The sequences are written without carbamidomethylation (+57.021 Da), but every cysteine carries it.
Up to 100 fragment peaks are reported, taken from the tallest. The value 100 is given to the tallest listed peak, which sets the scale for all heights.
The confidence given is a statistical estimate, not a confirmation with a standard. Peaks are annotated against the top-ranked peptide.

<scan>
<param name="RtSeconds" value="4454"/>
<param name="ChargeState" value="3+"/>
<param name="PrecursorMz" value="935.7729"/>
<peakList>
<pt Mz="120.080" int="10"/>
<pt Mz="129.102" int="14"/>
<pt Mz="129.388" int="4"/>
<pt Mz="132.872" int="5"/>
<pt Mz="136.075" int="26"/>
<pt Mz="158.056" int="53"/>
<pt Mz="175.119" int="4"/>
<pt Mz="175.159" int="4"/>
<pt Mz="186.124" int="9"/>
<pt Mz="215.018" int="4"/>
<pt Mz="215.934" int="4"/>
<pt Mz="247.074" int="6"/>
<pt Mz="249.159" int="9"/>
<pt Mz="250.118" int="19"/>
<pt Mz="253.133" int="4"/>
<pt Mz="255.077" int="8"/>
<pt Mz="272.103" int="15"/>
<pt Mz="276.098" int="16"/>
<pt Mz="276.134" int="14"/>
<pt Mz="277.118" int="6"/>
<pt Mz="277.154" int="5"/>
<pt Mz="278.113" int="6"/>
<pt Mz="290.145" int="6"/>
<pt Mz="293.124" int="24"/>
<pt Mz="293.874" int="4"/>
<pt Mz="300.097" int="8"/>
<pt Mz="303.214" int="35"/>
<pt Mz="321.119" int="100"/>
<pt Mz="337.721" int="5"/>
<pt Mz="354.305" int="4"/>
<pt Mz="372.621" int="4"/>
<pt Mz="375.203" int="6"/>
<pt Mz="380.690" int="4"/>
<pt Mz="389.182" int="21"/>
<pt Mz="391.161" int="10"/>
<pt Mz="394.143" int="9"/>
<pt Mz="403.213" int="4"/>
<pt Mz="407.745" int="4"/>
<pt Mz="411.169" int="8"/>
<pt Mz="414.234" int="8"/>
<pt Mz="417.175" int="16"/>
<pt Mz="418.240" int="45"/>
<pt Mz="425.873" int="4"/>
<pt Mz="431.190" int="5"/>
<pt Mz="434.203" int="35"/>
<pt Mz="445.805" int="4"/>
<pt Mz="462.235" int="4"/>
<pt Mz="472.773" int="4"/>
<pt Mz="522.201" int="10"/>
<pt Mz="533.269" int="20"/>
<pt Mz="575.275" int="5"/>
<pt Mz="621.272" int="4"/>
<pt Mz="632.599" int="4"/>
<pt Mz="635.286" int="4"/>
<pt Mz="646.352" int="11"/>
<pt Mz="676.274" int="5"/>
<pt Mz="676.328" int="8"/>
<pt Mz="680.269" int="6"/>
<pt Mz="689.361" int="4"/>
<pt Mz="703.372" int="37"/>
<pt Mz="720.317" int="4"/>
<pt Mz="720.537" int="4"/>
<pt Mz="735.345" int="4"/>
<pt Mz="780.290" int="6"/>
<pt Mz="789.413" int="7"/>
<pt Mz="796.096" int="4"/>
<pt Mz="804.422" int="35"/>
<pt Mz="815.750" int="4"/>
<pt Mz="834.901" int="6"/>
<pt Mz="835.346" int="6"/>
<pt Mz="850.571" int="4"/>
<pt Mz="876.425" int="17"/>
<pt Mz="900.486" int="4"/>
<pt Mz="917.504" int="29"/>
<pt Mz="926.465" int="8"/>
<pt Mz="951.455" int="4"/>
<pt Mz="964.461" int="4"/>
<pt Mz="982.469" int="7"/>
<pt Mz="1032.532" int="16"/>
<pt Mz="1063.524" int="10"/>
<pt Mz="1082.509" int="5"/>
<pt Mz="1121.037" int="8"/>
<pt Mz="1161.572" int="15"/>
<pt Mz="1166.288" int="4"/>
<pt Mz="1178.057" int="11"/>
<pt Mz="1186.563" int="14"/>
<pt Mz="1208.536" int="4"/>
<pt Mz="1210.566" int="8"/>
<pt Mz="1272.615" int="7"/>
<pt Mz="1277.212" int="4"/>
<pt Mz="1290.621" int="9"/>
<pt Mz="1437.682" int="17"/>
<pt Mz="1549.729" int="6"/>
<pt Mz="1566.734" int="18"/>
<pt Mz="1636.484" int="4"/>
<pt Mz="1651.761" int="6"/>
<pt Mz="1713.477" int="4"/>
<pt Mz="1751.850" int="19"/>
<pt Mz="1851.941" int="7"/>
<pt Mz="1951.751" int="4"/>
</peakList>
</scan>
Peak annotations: y2 303.214; y3 418.240; y4 533.269; y5 646.352; y6 703.372; y7 804.422; y8 917.504; y9 1032.532; y10 1161.572; y11 1290.621; y12 1437.682; y13 1566.734; y15 1751.850; y15^2 876.425; y18^2 1063.524; y19^2 1121.037; y20^2 1186.563; b1 158.056; b2 321.119; b3 434.203; b5 680.269; y1-H2O 129.102; y8-NH3 900.486; y11-H2O 1272.615; b3-NH3 417.175; a2 293.124; internal GK 186.124; internal MD 247.074; internal YI-CO 249.159; internal FQ 276.134; internal EF 277.118; internal YI 277.154; internal FQV 375.203; internal DFQ 391.161; internal MDF 394.143; internal VGKE 414.234; internal GKEF 462.235; internal MDFQ 522.201; immonium F 120.080; immonium Y 136.075
Sequences that fit:
  (carb)-NYIMDFQVGKEFEEDLTGIDDRK (99%)
Elemental formula: C122H185N31O43S | Precursor error: +0.2 ppm | From protein: Retinol-binding protein 1 (RBP1, P09455) | Organism: Homo sapiens | Order not shown by the fragments: F6-V8, G9-K10, R22-K23

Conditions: The sample was obtained from Homo sapiens. Conditions of this sample: clinical group: histologically normal; time: fetal; material: ovary; extract: basic reversed-phase peptide fractionation; method: basic reversed-phase fractionation, LTQ Orbitrap Elite; fraction: 11. Digestion: trypsin. Fragmentation = HCD.